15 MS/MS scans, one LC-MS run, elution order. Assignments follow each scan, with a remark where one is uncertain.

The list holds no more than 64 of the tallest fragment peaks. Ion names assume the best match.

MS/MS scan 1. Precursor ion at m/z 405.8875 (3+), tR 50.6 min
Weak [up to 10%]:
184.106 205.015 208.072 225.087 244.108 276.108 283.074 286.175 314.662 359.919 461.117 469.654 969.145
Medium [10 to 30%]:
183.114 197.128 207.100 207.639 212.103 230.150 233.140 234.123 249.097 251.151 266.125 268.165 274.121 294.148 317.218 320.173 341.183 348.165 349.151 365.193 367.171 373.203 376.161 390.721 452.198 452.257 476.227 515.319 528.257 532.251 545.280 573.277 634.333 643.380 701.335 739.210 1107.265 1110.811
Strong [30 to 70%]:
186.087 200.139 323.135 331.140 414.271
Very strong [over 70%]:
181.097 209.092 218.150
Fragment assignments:
218.15	y2 +AK
317.22	y3 +V
414.27	y4 +P
207.64	y4++
515.32	y5 +T
643.38	y6 +Q
390.72	y7++ +H
209.09	b2 +[Glu->pyro-Glu]-EP
323.14	b3 +N
573.28	b5 +LH
701.34	b6 +Q
200.14	y2-H2O
181.10	a2
545.28	a5
184.11	internal PN-CO
197.13	internal PV
212.10	internal PN
251.15	internal LH
266.13	internal HQ
268.17	internal PVA
365.19	internal NLH
367.17	internal HQT
Ranked matches:
* [Glu->pyro-Glu]-EPNLHQTPVAK (0.70)
* anything else (0.30)

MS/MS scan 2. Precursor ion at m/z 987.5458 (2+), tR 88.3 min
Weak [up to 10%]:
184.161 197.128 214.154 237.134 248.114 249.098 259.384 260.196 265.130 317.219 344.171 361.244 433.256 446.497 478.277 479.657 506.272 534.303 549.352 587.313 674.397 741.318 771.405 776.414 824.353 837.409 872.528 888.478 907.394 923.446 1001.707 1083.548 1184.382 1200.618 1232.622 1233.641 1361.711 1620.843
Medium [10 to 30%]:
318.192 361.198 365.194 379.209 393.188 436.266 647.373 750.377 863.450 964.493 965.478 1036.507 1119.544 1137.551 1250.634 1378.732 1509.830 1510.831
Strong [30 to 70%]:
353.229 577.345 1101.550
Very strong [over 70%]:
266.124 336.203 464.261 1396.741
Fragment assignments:
260.20	y2 +LK
361.24	y3 +T
647.37	y7
776.41	y8 +E
863.45	y9 +S
964.49	y10 +T
1101.55	y11 +H
1200.62	y12 +V
1396.74	y14 +PV
1509.83	y15 +I
336.20	b3 +VVH
464.26	b4 +Q
577.35	b5 +I
674.40	b6 +P
872.53	b8 +VV
771.41	b15++
1083.55	y11-H2O
1378.73	y14-H2O
1620.84	y16-NH3
318.19	b3-H2O
436.27	a4
549.35	a5
197.13	internal PV
237.13	internal VH
266.12	internal HQ
365.19	internal VHQ
379.21	internal HQI
433.26	internal PVVH
478.28	internal VHQI
534.30	internal PVVHT
1510.83	y15 M+1
Ranked matches:
* VVHQIPVVHTSESGAATLK at M+1 (0.99)
Share of listed intensity explained: 70%; Cleavages seen: 13 of 18; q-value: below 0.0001; Protein: Chlorosome envelope protein H (csmH, H2VFJ1); Protein positions: 168-186; Taxon: Chlorobaculum tepidum; Order taken from the database: V1-H3, S13-A15, L18-K19

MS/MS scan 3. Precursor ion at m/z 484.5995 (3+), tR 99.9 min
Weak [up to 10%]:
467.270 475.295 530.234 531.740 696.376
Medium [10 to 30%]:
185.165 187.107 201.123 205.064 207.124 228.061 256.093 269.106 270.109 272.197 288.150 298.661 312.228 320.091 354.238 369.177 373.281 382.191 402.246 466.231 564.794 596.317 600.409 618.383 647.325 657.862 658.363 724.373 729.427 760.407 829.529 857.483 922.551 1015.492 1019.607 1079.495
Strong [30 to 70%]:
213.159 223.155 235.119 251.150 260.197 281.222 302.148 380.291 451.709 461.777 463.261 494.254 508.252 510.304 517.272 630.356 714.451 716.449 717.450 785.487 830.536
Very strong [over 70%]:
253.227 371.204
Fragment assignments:
260.20	y2 +LK
373.28	y3 +L
272.20	y5++ +GL
600.41	y6 +G
714.45	y7 +N
785.49	y8 +A
922.55	y9 +H
461.78	y9++
1019.61	y10 +P
510.30	y10++
205.06	b2 +M[Oxidation]G
320.09	b3 +D
530.23	b5 +IP
1079.50	b11
256.09	b3-CH4SO
369.18	b4-CH4SO
466.23	b5-CH4SO
1015.49	b11-CH4SO
531.74	b11-NH3++
463.26	precursor-CH4SO+++
Ranked matches:
* M[Oxidation]GDIPHANGGLLLK (0.90)
Share of listed intensity explained: 26%; Cleavages seen: 10 of 13; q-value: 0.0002; Protein: Probable phosphoketolase (CT1524, Q8KCA0); Protein positions: 359-372; Taxon: Chlorobaculum tepidum; Order taken from the database: M1-G2, G10-L11, L13-K14

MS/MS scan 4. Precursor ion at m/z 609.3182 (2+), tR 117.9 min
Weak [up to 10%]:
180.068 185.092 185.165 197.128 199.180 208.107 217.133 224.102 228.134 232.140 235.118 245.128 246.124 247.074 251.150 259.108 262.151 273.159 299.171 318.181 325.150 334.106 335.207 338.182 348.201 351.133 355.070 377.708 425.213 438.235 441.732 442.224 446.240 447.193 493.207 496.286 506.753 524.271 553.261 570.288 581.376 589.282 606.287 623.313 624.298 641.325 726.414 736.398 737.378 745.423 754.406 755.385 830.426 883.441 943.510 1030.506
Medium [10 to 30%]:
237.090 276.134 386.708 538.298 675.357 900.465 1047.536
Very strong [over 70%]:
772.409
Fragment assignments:
262.15	y2 +SR
425.21	y3 +Y
538.30	y4 +L
675.36	y5 +H
338.18	y5++
772.41	y6 +P
386.71	y6++
900.47	y7 +Q
1047.54	y8 +F
524.27	y8++
318.18	b3 +AVF
446.24	b4 +Q
755.39	y6-NH3
883.44	y7-NH3
441.73	y7-H2O++
442.22	y7-NH3++
1030.51	y8-NH3
235.12	internal PH
251.15	internal HL
276.13	internal FQ
348.20	internal PHL
Ranked matches:
* AVFQPHLYSR (0.90)
Share of listed intensity explained: 63%; Cleavages seen: 7 of 9; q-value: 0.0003; Protein: UDP-N-acetylmuramate--L-alanine ligase (murC, Q8KGD5); Protein positions: 359-368; Taxon: Chlorobaculum tepidum; Order taken from the database: A1-V2, S9-R10

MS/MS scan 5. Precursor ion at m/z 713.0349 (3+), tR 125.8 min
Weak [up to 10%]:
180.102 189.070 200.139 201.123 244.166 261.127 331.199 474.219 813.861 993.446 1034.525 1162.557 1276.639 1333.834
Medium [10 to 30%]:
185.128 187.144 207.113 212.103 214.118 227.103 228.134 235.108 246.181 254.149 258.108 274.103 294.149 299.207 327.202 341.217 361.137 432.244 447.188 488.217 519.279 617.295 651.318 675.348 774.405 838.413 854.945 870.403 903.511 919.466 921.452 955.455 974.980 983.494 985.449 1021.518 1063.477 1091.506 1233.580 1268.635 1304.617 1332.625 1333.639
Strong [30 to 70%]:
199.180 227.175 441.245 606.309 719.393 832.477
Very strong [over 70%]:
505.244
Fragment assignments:
246.18	y2 +VK
432.24	y4 +GE
519.28	y5 +S
606.31	y6 +S
719.39	y7 +L
832.48	y8 +L
903.51	y9 +A
854.95	y16++
919.47	y17++ +E
983.49	y18++ +Q
1091.51	b9
1162.56	b10 +A
1233.58	b11 +A
617.30	b11++
1304.62	b12 +A
974.98	y18-NH3++
214.12	internal AAA
274.10	internal SGE
327.20	internal AAAL
361.14	internal SSGE
Ranked matches:
* GIQEQYRSEAAALLSSGEVK at M+1 (0.99)
Share of listed intensity explained: 35%; Cleavages seen: 12 of 19; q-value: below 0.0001; Protein: Hydrogenase, iron-sulfur binding protein, putative (CT1248, Q8KD09); Protein positions: 2-21; Taxon: Chlorobaculum tepidum; Order taken from the database: G1-I2, Q5-E9, G17-E18, V19-K20

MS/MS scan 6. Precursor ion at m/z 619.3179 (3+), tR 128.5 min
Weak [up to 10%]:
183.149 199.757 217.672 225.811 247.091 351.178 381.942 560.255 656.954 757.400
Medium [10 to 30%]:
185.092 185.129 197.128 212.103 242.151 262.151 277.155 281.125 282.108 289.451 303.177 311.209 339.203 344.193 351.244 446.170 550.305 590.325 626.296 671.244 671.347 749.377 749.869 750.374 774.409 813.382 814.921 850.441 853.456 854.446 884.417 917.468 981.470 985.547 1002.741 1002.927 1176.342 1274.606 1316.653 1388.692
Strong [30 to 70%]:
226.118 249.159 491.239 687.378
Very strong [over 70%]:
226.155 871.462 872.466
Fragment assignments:
262.15	y2 +SR
590.33	y5 +SQI
687.38	y6 +P
344.19	y6++
774.41	y7 +S
871.46	y8 +P
277.16	b2 +YI
853.46	y8-H2O
249.16	a2
446.17	internal PNSM[Oxidation]
872.47	y8 M+1
Ranked matches:
* YIFPNSM[Oxidation]LPSPSQISR at M+3 (0.85)
* anything else (0.15)
Share of listed intensity explained: 36%; Cleavages seen: 6 of 15; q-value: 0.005; Protein: Cyclopropane-fatty-acyl-phospholipid synthase (cfa1, Q4W549); Protein positions: 273-288; Taxon: Chlorobaculum tepidum; Order taken from the database: Y1-I2, F3-L8, S12-I14, S15-R16

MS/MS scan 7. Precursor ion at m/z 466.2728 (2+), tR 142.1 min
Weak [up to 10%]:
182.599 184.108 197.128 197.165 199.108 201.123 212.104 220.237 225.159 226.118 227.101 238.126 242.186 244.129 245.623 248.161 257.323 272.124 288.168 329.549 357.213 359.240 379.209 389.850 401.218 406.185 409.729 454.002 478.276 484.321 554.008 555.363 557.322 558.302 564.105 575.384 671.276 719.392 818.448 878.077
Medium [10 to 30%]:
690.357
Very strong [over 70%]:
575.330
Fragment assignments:
379.21	y3 +GFR
478.28	y4 +V
575.33	y5 +P
288.17	y5++
690.36	y6 +D
818.45	y7 +K
409.73	y7++
242.19	b2 +IK
357.21	b3 +D
558.30	y5-NH3
401.22	y7-NH3++
225.16	b2-NH3
197.13	internal PV
244.13	internal KD
Ranked matches:
* IKDPVGFR (0.99)
Share of listed intensity explained: 73%; Cleavages seen: 5 of 7; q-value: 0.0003; Protein: Adenine phosphoribosyltransferase (apt, Q8KFM9); Protein positions: 27-34; Taxon: Chlorobaculum tepidum; Order taken from the database: G6-R8

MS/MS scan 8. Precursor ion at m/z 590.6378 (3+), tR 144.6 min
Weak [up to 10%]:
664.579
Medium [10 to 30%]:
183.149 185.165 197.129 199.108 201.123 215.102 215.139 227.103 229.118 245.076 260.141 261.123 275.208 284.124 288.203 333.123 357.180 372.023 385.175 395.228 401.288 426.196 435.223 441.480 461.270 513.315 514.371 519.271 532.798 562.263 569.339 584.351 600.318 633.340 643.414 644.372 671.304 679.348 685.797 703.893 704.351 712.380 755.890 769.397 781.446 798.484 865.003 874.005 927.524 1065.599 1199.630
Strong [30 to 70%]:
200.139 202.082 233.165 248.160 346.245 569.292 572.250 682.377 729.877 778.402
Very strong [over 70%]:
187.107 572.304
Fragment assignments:
248.16	y2 +TK
395.23	y3 +F
569.29	y5 +SS
682.38	y6 +I
781.45	y7 +V
1199.63	y11
600.32	y11++
679.35	y13++ +GT
729.88	y14++ +T
778.40	y15++ +P
519.27	y15+++
215.10	b2 +DV
769.40	y15-H2O++
187.11	a2
357.18	internal PTGT
435.22	internal ISSF
Ranked matches:
* DVPTGTPEGLVISSFTK, carrying a sodium ion in place of a proton (+21.982 Da) at an undetermined site (0.90)
Protein: Porphobilinogen deaminase (hemC, Q8KCJ4); Protein positions: 83-99; Taxon: Chlorobaculum tepidum

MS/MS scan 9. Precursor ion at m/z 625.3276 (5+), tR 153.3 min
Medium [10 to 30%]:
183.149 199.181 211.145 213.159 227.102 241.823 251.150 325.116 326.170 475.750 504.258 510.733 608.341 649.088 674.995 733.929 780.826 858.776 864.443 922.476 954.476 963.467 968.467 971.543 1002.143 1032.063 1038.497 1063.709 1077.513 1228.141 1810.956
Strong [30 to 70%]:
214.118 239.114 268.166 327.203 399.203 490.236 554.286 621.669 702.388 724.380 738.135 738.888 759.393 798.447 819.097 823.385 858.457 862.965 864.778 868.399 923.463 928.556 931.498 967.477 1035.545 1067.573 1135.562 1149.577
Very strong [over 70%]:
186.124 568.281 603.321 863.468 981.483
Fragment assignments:
490.24	y4
603.32	y5 +L
702.39	y6 +V
928.56	y8 +LL
733.93	y13++
798.45	y14++ +E
862.97	y15++ +E
931.50	y16++ +H
864.44	y23+++
327.20	internal VLN
863.47	y15++ M+1
864.78	y23+++ M+1
Ranked matches:
* ATGSITHSAYASLHEELRPGDLLVLNNSR at M+1 (0.90)
Share of listed intensity explained: 25%; Cleavages seen: 9 of 28; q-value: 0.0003; Protein: S-adenosylmethionine:tRNA ribosyltransferase-isomerase (queA, Q8KEY7); Protein positions: 34-62; Taxon: Chlorobaculum tepidum; Order taken from the database: A1-T6, H7-L13, L17-D21, N26-R29

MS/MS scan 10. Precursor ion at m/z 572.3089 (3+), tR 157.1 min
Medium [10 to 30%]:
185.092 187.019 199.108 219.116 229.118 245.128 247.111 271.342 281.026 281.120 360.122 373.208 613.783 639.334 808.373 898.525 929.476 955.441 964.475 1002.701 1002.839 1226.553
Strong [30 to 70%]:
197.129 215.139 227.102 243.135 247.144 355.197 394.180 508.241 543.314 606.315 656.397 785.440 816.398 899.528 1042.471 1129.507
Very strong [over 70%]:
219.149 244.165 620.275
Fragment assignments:
244.17	y2 +PK
373.21	y3 +E
543.31	y5 +AV
656.40	y6 +I
785.44	y7 +E
898.53	y8 +I
247.11	b2 +M[Oxidation]V
394.18	b3 +F
620.28	b5 +PE
816.40	b7 +PV
929.48	b8 +I
355.20	y3-H2O
219.12	a2
197.13	internal PV
199.11	internal PE-CO
215.14	internal IE-CO
219.15	internal VF-CO
227.10	internal PE
229.12	internal VE
243.14	internal IE
245.13	internal FP
247.14	internal VF
899.53	y8 M+1
Ranked matches:
* M[Oxidation]VFPEPVIEIAVEPK at M+1 (0.99)
Share of listed intensity explained: 70%; Cleavages seen: 9 of 14; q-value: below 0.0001; Protein: Elongation factor G (fusA-1, Q8KAG9); Protein positions: 409-423; Taxon: Chlorobaculum tepidum; Order taken from the database: M1-V2, P4-E5, P6-V7, A11-V12, P14-K15

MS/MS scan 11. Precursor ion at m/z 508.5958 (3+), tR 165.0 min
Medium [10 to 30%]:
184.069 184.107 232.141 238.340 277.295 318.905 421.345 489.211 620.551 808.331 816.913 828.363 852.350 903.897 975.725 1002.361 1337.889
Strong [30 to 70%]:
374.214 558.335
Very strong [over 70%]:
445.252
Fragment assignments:
232.14	y2 +GR
374.21	y4 +AA
445.25	y5 +A
558.34	y6 +L
489.21	b6
852.35	b9 +FTD
Ranked matches:
* MSGGGVFTDILAAAGR at M+1 (0.90)
Share of listed intensity explained: 56%; Cleavages seen: 6 of 15; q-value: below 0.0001; Protein: Bacteriochlorophyll c-binding protein (csmA, P0A314); Protein positions: 1-16; Taxon: Chlorobaculum tepidum; Order taken from the database: M1-V6, F7-D9, G15-R16

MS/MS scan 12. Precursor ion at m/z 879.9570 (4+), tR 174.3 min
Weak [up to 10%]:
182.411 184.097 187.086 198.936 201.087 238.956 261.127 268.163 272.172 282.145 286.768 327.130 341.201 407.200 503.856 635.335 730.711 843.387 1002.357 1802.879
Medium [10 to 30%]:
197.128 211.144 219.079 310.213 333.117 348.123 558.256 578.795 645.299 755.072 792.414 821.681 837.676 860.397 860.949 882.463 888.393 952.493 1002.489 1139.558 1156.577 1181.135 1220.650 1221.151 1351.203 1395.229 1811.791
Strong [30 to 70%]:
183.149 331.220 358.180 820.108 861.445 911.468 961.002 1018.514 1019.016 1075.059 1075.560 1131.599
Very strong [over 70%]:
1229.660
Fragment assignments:
331.22	y2 +RR
1156.58	y13
578.80	y13++
635.34	y14++ +L
792.41	y17++ +SVQ
860.95	y18++ +H
911.47	y19++ +T
961.00	y20++ +V
1018.51	y21++ +D
1075.06	y22++ +L
1131.60	y23++ +I
1181.14	y24++ +V
1229.66	y25++ +P
820.11	y25+++
1351.20	y27++ +GW
268.16	b3 +GLP
1139.56	y13-NH3
952.49	y20-NH3++
1221.15	y25-NH3++
183.15	internal LP-CO
197.13	internal PV
201.09	internal AE
211.14	internal LP
219.08	internal M[Oxidation]A
261.13	internal IM[Oxidation]
310.21	internal PVI
348.12	internal M[Oxidation]AE
358.18	internal PIM[Oxidation]
558.26	internal PIM[Oxidation]AE
861.45	y18++ M+1
1019.02	y21++ M+1
1075.56	y22++ M+1
Ranked matches:
* GLPIM[Oxidation]AESGWPVILDVTHSVQLPGAGAGVSGGDRR at M+1 (0.85)
* GLPIMAESGW[Oxidation]PVILDVTHSVQLPGAGAGVSGGDRR at M+1 (0.05)
The site of the modification is ambiguous.
Share of listed intensity explained: 77%; Cleavages seen: 14 of 34; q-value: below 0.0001; Protein: 3-deoxy-8-phosphooctulonate synthase (kdsA, Q8KG80); Protein positions: 181-215; Taxon: Chlorobaculum tepidum; Order taken from the database: G1-P3, I4-S8, G9-W10, S19-Q21, P23-D33

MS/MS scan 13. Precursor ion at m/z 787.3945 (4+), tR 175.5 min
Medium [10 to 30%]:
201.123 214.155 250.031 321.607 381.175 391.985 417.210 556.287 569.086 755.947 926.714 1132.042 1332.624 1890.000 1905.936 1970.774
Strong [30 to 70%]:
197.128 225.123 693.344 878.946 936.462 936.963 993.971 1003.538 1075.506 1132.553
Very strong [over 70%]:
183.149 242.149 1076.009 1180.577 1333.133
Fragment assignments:
556.29	y4
693.34	y5 +H
878.95	y13++
936.46	y14++ +D
993.97	y15++ +D
1075.51	y16++ +Y
1132.04	y17++ +L
1180.58	y18++ +P
242.15	b2 +LQ
225.12	b2-NH3
214.16	a2
201.12	internal LS
936.96	y14++ M+1
1076.01	y16++ M+1
1132.55	y17++ M+1
Ranked matches:
* LQQLSSEPLYDDFNRFLEKEHFSFR at M+1 (0.90)
Share of listed intensity explained: 57%; Cleavages seen: 9 of 24; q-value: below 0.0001; Protein: Carboxyl-terminal protease (ctpA-2, Q8KAA8); Protein positions: 453-477; Taxon: Chlorobaculum tepidum; Order taken from the database: L1-Q2, Q3-E7, F13-E20, F22-R25

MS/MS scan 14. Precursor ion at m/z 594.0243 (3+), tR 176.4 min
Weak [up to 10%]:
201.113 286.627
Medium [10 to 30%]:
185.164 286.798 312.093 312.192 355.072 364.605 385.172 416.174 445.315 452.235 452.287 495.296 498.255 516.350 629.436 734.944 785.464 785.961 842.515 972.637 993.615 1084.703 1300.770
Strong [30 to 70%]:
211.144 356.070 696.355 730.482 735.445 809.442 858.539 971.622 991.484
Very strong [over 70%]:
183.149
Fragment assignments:
445.32	y4
516.35	y5 +A
629.44	y6 +L
730.48	y7 +T
858.54	y8 +Q
971.62	y9 +L
1084.70	y10 +I
1300.77	y12 +SE
734.94	y14++ +PA
785.46	y15++ +T
211.14	b2 +PI
312.19	b3 +T
696.36	b7
809.44	b8 +I
183.15	a2
385.17	internal PASE
498.26	internal PASEI
735.45	y14++ M+1
785.96	y15++ M+1
Ranked matches:
* PITPASEILQTLAGLKK (0.99)
Share of listed intensity explained: 73%; Cleavages seen: 10 of 16; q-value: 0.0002; Protein: Alpha oxoglutarate ferredoxin oxidoreductase, alpha subunit (CT0163, Q8KG07); Protein positions: 275-291; Taxon: Chlorobaculum tepidum; Order taken from the database: P1-I2, P4-A5, S6-E7, G14-K17

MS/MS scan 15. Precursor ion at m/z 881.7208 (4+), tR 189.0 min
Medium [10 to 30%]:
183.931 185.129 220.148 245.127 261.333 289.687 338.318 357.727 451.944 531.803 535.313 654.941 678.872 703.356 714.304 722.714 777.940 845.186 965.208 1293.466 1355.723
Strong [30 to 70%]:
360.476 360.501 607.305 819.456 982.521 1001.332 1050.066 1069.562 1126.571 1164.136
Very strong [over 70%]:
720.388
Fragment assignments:
607.31	y6
720.39	y7 +L
819.46	y8 +V
982.52	y9 +Y
1069.56	y10 +S
1126.57	y11 +G
185.13	b2 +IA
1050.07	b19++
703.36	y7-NH3
245.13	internal PF
Ranked matches:
* IATDPFVGKLTFFRVYSGVLNAGSYVLNSTTGK at M+1 (0.75)
* IATDPFVGKLTFFRVYSGVLN[Deamidated]AGSYVLNSTTGK (0.10)
Either deamidation, or the instrument picked a heavier isotope.
Protein: Elongation factor G (fusA-1, Q8KAG9); Protein positions: 324-356; Taxon: Chlorobaculum tepidum

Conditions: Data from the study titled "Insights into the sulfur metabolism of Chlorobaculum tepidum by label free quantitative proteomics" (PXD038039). The analysed material came from Chlorobaculum tepidum TLS. Conditions of this sample: material: whole cell lysate; time: 40 hours post incubation. Cleaved with trypsin. The data were collected using HCD fragmentation.